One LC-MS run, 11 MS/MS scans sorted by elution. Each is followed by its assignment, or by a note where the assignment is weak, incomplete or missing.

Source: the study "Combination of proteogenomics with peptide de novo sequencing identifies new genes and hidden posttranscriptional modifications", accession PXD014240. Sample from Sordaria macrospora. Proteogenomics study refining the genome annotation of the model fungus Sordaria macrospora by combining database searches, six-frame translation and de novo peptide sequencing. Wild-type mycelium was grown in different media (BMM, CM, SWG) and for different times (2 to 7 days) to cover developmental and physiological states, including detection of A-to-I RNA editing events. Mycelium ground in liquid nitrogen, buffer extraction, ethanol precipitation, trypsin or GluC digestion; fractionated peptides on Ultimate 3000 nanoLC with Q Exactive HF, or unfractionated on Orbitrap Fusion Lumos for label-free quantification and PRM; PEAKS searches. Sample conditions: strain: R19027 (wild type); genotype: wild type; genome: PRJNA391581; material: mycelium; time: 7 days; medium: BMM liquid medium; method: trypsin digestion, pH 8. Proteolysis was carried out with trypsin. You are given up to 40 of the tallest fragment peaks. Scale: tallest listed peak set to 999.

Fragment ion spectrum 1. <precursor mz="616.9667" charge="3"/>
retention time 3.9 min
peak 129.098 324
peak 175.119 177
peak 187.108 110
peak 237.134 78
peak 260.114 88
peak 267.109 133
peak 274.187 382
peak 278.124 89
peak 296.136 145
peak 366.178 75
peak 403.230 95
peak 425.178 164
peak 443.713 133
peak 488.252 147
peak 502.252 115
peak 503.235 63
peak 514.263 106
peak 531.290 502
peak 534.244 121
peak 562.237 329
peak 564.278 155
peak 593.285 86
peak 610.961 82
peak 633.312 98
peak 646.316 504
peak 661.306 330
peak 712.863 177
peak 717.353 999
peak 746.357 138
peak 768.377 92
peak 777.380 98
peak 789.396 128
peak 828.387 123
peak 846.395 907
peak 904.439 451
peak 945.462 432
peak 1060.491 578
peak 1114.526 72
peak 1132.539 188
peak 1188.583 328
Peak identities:
175.119,y1
274.187,y2
403.230,y3
531.290,y4
646.316,y5
717.353,y6
846.395,y7
945.462,y8
1060.491,y9
1188.583,y10
712.863,y12^2
777.380,y13^2
564.278,y14^3
296.136,b3
425.178,b4
562.237,b5
661.306,b6
789.396,b7
502.252,b9^2
1132.539,b10
514.263,y4-NH3
828.387,y7-H2O
768.377,y13-H2O^2
278.124,b3-H2O
443.713,b8-H2O^2
1114.526,b10-H2O
593.285,b11-H2O^2
534.244,a5
633.312,a6
610.961,parent-H2O^3
237.134,HV internal
267.109,HE internal
366.178,EHV internal
503.235,HEHV internal
Potential peptides:
1. ASHEHVKDVEADQEVR: 99%
Peptide ends: one end was not made by the enzyme

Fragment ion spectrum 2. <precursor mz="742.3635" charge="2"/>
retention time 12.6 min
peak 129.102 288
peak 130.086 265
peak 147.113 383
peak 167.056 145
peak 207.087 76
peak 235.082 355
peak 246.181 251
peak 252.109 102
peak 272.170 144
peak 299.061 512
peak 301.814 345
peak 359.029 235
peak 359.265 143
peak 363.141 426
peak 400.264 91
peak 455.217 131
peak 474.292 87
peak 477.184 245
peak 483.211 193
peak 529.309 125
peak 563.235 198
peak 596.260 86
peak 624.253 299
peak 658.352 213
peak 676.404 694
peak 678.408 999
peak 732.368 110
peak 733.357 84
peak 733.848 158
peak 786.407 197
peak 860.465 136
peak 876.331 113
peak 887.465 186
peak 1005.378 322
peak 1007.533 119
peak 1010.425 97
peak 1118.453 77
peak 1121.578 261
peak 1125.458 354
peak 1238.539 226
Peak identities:
147.113,y1
246.181,y2
359.265,y3
474.292,y4
732.368,y6
860.465,y7
1007.533,y8
1121.578,y9
235.082,b2
363.141,b3
477.184,b4
624.253,b5
1010.425,b8
1125.458,b9
563.235,b9^2
1238.539,b10
129.102,y1-H2O
130.086,y1-NH3
207.087,a2
596.260,a5
733.357,parent-H2O^2
733.848,parent-NH3^2
Potential peptides:
1. D[Dehydrated]HQNFKEEDIVK: 90%

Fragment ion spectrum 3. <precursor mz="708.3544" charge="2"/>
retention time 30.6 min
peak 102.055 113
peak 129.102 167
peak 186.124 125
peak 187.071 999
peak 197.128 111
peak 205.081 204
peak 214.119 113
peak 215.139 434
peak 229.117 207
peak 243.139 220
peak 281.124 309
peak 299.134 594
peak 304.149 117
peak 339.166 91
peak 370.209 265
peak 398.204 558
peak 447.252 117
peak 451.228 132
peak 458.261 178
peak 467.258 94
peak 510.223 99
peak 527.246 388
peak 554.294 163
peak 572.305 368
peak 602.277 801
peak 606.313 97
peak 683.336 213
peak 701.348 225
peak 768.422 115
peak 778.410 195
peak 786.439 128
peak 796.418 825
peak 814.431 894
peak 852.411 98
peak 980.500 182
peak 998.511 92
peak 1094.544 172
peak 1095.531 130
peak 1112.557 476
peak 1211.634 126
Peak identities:
205.081,y2
304.149,y3
602.277,y6
572.305,b5
701.348,b6
814.431,b7
998.511,b9
1112.557,b10
1211.634,b11
606.313,b11^2
187.071,y2-H2O
339.166,b3-H2O
467.258,b4-H2O
554.294,b5-H2O
683.336,b6-H2O
796.418,b7-H2O
980.500,b9-H2O
1094.544,b10-H2O
1095.531,b10-NH3
102.055,a1
215.139,a2
786.439,a7
186.124,NV-CO internal
214.119,NV internal
229.117,VE internal
281.124,PSN-H2O internal
299.134,PSN internal
398.204,PSNV internal
458.261,KSEL internal
527.246,PSNVE internal
Potential peptides:
1. EINKSELPSNVEG: 99%
Peptide ends: one end was not made by the enzyme

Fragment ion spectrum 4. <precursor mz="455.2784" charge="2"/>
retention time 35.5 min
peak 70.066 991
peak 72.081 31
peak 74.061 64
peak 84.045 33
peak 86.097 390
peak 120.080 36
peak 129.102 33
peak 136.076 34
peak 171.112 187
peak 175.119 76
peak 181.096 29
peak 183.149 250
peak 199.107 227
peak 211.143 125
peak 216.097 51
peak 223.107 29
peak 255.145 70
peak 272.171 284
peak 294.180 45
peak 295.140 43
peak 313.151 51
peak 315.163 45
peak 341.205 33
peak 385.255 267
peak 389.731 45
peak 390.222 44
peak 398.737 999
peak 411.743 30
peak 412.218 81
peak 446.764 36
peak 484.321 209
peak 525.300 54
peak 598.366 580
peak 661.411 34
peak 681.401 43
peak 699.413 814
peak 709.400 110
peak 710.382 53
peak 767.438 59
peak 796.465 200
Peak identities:
175.119,y1
272.171,y2
385.255,y3
484.321,y4
598.366,y5
699.413,y6
796.465,y7
398.737,y7^2
211.143,b2
525.300,b5
255.145,y2-NH3
681.401,y6-H2O
341.205,y6-H2O^2
389.731,y7-H2O^2
390.222,y7-NH3^2
294.180,b3-H2O
183.149,a2
446.764,parent-NH3^2
171.112,PT-CO internal
181.096,PT-H2O internal
199.107,PT internal
216.097,TN internal
295.140,PTN-H2O internal
313.151,PTN internal
315.163,TNV internal
412.218,PTNV internal
70.066,imm P
72.081,imm V
74.061,imm T
86.097,imm L/I
Potential peptides:
1. LPTNVIPR: 99%
Peptide ends: one end was not made by the enzyme

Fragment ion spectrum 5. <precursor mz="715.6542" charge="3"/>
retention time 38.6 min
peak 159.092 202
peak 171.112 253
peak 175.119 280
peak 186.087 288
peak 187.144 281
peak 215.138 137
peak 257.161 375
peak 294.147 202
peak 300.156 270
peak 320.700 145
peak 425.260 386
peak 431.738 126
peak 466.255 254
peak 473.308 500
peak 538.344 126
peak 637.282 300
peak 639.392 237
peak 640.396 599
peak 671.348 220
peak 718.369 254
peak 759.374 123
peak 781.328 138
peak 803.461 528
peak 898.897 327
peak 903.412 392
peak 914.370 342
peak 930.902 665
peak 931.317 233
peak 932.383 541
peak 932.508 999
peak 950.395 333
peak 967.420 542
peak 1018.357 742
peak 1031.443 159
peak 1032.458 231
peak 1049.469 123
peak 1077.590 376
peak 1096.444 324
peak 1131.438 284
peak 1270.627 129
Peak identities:
294.147,y2
637.282,y5
967.420,y8
1096.444,y9
950.395,b9
1049.469,b10
903.412,y8-CH4SO
1032.458,y9-CH4SO
932.383,b9-H2O
1031.443,b10-H2O
159.092,imm W
Potential peptides:
1. YTMHSAGTTVEGSWDEVM[Oxidation]K: 80%

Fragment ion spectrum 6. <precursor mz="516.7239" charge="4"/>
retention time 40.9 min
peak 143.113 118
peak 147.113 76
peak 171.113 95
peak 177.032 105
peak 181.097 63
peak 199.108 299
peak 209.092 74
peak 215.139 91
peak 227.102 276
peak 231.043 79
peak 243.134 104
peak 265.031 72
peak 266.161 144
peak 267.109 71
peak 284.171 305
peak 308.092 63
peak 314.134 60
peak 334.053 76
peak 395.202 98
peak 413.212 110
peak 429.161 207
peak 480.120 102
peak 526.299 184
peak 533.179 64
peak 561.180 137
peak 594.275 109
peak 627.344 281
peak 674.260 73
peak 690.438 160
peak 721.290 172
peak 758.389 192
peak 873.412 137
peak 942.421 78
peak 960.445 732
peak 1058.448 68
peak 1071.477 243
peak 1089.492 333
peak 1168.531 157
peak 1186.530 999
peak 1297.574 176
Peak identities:
147.113,y1
284.171,y2
413.212,y3
526.299,y4
627.344,y5
758.389,y6
873.412,y7
960.445,y8
1089.492,y9
1186.530,y10
480.120,b2
266.161,y2-H2O
395.202,y3-H2O
942.421,y8-H2O
1071.477,y9-H2O
1168.531,y10-H2O
1297.574,y11-H2O
561.180,b3-H2O
171.113,GL internal
199.108,EP-CO internal
209.092,EP-H2O internal
215.139,TL internal
227.102,EP internal
243.134,LE internal
267.109,EH internal
314.134,PES internal
429.161,PESD internal
Potential peptides:
1. AC[Glutathione]VGLEPESDMTLEHK: 90%

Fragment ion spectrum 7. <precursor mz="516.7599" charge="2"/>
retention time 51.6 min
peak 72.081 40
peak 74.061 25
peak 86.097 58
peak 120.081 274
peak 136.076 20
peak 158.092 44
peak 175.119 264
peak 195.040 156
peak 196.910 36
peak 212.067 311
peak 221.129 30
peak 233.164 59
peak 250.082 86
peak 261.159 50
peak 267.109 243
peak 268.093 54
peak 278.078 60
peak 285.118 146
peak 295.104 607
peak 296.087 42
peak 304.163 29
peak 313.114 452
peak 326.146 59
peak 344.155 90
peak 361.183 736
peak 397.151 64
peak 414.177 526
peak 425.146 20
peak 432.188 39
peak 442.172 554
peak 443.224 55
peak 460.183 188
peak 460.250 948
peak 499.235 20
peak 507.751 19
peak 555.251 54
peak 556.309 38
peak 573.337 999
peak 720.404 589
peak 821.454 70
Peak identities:
175.119,y1
304.163,y2
361.183,y3
460.250,y4
573.337,y5
720.404,y6
821.454,y7
212.067,b2
313.114,b3
460.183,b4
158.092,y1-NH3
344.155,y3-NH3
443.224,y4-NH3
556.309,y5-NH3
195.040,b2-NH3
295.104,b3-H2O
296.087,b3-NH3
442.172,b4-H2O
555.251,b5-H2O
285.118,a3
432.188,a4
507.751,parent-H2O^2
233.164,FL-CO internal
261.159,FL internal
72.081,imm V
74.061,imm T
86.097,imm L/I
120.081,imm F
Potential peptides:
1. N[Ammonia-loss]NTFLVGER: 40%
2. NN[Ammonia-loss]TFLVGER: 35%
These differ only in where the modification sits.

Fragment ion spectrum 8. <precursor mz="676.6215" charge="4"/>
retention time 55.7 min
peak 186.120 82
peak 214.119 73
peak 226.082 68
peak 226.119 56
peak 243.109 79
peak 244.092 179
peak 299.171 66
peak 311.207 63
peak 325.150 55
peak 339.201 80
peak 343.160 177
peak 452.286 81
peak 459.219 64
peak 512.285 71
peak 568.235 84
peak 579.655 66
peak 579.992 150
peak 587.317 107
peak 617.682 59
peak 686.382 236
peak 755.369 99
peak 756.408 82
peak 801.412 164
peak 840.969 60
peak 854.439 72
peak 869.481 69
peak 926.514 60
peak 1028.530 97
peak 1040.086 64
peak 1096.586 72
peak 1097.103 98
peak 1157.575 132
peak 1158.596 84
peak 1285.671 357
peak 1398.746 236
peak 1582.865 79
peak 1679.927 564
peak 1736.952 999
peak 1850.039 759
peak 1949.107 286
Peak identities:
459.219,y4
587.317,y5
686.382,y6
801.412,y7
1028.530,y9
1157.575,y10
1285.671,y11
1398.746,y12
1582.865,y14
1679.927,y15
1736.952,y16
579.655,y16^3
1850.039,y17
1949.107,y18
1096.586,y20^2
299.171,b3
512.285,b5
755.369,b7
854.439,b8
214.119,NV internal
226.082,D[Dehydrated]Q internal
226.119,KD[Dehydrated] internal
243.109,QN internal
244.092,NE internal
325.150,VNE-H2O internal
339.201,IGPA internal
343.160,VNE internal
Potential peptides:
1. AVQNVNEVIGPALIKENIDVKD[Dehydrated]QSK: 75%
2. AVQNVNEVIGPALIKENIDVKDQS[Dehydrated]K: 15%
These differ only in where the modification sits.

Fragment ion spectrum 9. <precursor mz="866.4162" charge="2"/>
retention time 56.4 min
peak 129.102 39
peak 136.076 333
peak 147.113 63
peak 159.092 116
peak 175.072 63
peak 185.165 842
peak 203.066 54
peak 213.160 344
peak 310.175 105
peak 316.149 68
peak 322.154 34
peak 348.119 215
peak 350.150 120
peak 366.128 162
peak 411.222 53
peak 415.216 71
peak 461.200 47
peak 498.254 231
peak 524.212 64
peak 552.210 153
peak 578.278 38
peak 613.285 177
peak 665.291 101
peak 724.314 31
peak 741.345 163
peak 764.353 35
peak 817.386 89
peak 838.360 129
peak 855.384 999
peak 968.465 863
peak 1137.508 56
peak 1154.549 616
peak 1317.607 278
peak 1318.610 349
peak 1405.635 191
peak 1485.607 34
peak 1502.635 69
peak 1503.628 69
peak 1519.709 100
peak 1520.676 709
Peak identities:
147.113,y1
310.175,y2
411.222,y3
498.254,y4
613.285,y5
741.345,y6
855.384,y7
968.465,y8
1154.549,y9
1317.607,y10
213.160,b2
415.216,b4
578.278,b5
764.353,b6
129.102,y1-H2O
724.314,y6-NH3
838.360,y7-NH3
1137.508,y9-NH3
1502.635,y12-NH3
1405.635,b12-NH3
185.165,a2
175.072,N[Deamidated]S-CO internal
203.066,N[Deamidated]S internal
316.149,LN[Deamidated]S internal
322.154,YW-CO internal
348.119,N[Deamidated]SY-H2O internal
350.150,YW internal
366.128,N[Deamidated]SY internal
552.210,N[Deamidated]SYW internal
136.076,imm Y
159.092,imm W
1318.610,y10 isotope
1503.628,y12-NH3 isotope
Potential peptides:
1. VLN[Deamidated]SYWINQDSTYK: 50%

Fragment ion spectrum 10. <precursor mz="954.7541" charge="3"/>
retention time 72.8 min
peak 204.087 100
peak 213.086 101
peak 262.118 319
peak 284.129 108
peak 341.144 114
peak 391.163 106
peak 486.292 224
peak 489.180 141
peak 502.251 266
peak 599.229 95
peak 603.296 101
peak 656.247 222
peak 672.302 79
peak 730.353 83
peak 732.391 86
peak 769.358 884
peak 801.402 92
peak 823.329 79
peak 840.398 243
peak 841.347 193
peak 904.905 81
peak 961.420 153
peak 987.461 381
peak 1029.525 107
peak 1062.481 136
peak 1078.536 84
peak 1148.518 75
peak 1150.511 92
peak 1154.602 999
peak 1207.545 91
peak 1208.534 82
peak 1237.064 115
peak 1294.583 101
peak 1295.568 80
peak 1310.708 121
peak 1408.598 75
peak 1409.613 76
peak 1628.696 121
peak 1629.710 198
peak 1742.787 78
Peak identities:
672.302,y6
769.358,y7
840.398,y8
987.461,y9
1150.511,y10
1207.545,y11
1294.583,y12
1408.598,y13
1628.696,y15
262.118,b2
391.163,b3
341.144,NEP internal
1409.613,y13 isotope
1629.710,y15 isotope
Potential peptides:
1. FNEPWC[Carbamidomethyl]SSILGYNSGYFAPGHTSDR: 90%
Peptide ends: one end was not made by the enzyme

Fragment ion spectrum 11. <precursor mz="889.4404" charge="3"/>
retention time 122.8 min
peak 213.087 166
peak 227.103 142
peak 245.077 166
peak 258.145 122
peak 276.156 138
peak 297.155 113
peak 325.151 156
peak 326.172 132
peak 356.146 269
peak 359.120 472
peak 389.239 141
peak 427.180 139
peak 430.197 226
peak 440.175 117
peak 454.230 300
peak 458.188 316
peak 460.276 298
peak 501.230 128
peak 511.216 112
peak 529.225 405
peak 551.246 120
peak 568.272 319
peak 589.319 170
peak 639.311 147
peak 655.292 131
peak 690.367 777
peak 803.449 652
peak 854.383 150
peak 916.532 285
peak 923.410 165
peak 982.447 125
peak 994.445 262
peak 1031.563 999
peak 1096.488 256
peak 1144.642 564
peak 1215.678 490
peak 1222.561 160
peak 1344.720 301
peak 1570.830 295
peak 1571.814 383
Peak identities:
276.156,y2
389.239,y3
460.276,y4
589.319,y5
690.367,y6
803.449,y7
916.532,y8
1031.563,y9
1144.642,y10
1215.678,y11
1344.720,y12
1570.830,y14
245.077,b2
359.120,b4
458.188,b5
529.225,b6
854.383,b9
982.447,b10
1096.488,b11
258.145,y2-H2O
440.175,b5-H2O
511.216,b6-H2O
501.230,a6
213.087,PD internal
227.103,PE internal
326.172,PDI internal
356.146,PEE internal
427.180,PEEA internal
454.230,PDIQ internal
568.272,PDIQN internal
655.292,PEEALD internal
Potential peptides:
1. DEGGVAPDIQNPEEALDLITEAIEK: 99%
Peptide ends: one end was not made by the enzyme